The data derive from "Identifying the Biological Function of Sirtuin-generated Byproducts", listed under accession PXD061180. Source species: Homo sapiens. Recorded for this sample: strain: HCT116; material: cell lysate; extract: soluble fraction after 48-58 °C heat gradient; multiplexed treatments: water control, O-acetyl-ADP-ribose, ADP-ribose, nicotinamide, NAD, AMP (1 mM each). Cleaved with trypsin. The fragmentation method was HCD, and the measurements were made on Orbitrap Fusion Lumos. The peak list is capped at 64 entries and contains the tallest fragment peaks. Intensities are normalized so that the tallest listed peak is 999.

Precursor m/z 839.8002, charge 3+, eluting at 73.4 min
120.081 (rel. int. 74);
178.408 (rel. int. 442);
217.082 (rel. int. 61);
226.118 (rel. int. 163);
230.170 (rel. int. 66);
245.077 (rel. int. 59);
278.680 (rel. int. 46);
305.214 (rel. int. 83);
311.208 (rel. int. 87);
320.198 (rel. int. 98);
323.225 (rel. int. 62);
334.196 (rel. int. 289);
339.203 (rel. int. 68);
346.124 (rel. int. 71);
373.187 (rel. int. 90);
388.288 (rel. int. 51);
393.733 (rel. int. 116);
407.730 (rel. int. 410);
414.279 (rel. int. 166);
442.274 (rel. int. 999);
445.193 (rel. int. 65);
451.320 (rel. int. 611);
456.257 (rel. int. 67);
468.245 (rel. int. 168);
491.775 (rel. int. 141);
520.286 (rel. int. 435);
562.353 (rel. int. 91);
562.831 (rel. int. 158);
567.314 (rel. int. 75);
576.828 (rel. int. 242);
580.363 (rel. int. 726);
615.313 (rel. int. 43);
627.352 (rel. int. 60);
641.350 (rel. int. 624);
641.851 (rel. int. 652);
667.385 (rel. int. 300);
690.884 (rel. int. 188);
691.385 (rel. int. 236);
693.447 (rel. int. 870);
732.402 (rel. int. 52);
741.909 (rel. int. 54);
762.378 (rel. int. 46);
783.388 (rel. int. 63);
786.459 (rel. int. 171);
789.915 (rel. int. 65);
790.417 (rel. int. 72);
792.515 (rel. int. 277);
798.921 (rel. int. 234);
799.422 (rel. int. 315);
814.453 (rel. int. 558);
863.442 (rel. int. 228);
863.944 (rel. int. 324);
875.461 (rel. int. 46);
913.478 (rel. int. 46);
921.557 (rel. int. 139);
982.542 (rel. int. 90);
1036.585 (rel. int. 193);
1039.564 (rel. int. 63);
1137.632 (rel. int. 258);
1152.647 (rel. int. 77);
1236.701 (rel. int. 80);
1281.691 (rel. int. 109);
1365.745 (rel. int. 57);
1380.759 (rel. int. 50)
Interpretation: [TMTpro]-HPQFPAGLEVTDEVLEK[TMTpro]
Conf.: 0.99
Modifications: a TMTpro tag on the N-terminus and a TMTpro tag on K17
Monoisotopic mass: 2516.3772 Da
Mass error: +0.6 ppm
Bonds covered: 15 of 16
Protein: Huntingtin-interacting protein 1-related protein (HIP1R, O75146)
Residues: 147-163
Taxon: Homo sapiens
Neutral mass: 2516.379 Da
Fragment assignments: 451.320 y1 | 580.363 y2 | 693.447 y3 | 792.515 y4 | 921.557 y5 | 1036.585 y6 | 1137.632 y7 | 1236.701 y8 | 1365.745 y9 | 442.274 b1 | 667.385 b3 | 334.196 b3(2+) | 814.453 b4 | 407.730 b4(2+) | 456.257 b5(2+) | 982.542 b6 | 491.775 b6(2+) | 1039.564 b7 | 520.286 b7(2+) | 1152.647 b8 | 576.828 b8(2+) | 1281.691 b9 | 641.350 b9(2+) | 1380.759 b10 | 690.884 b10(2+) | 798.921 b12(2+) | 863.442 b13(2+) | 562.353 y2-H2O | 732.402 b11-H2O(2+) | 789.915 b12-H2O(2+) | 414.279 a1 | 786.459 a4 | 217.082 internal TD | 226.118 internal PQ | 245.077 internal DE | 339.203 internal PAGL | 346.124 internal TDE | 373.187 internal PQF | 445.193 internal EVTD | 468.245 internal PAGLE | 567.314 internal PAGLEV | 120.081 imm F | 305.214 tag ion | 641.851 b9(2+)+i | 691.385 b10(2+)+i | 790.417 b12-H2O(2+)+i | 799.422 b12(2+)+i | 863.944 b13(2+)+i